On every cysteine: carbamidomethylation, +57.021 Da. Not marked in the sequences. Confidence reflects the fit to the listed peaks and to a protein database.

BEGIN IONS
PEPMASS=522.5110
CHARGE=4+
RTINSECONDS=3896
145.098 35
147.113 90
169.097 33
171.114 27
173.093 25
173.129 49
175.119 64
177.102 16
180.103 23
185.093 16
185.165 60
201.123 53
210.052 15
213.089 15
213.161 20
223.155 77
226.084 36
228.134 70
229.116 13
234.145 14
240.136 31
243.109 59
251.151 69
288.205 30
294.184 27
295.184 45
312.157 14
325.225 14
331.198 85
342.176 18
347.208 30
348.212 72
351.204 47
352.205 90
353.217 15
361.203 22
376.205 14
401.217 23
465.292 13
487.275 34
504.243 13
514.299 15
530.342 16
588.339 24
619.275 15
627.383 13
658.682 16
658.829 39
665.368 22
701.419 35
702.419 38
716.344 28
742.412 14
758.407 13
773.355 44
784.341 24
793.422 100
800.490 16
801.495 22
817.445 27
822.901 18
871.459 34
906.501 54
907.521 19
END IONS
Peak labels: 175.119 -> y1 +R; 288.205 -> y2 +I; 342.176 -> y5²⁺ +HEE; 658.829 -> y10²⁺; 716.344 -> y11²⁺ +N[Deamidated]; 773.355 -> y12²⁺ +N; 822.901 -> y13²⁺ +V; 213.161 -> b2 +LV; 185.165 -> a2
Candidates, best first:
#1 LVETVNN[Deamidated]NFSERHEEIR, probability 80%
#2 LVETVN[Deamidated]NNFSERHEEIR, probability 5%
#3 something unlisted, probability 15%
Protein: Large ribosomal subunit protein eL8 (rpl-7A, Q966C6)
Organism: Caenorhabditis elegans
Neutral mass: 2086.015 Da

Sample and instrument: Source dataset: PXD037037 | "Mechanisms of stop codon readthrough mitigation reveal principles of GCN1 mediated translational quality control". Organisms in this study: Caenorhabditis elegans and Homo sapiens. Proteolysis: trypsin. Acquired on Q Exactive HF with HCD.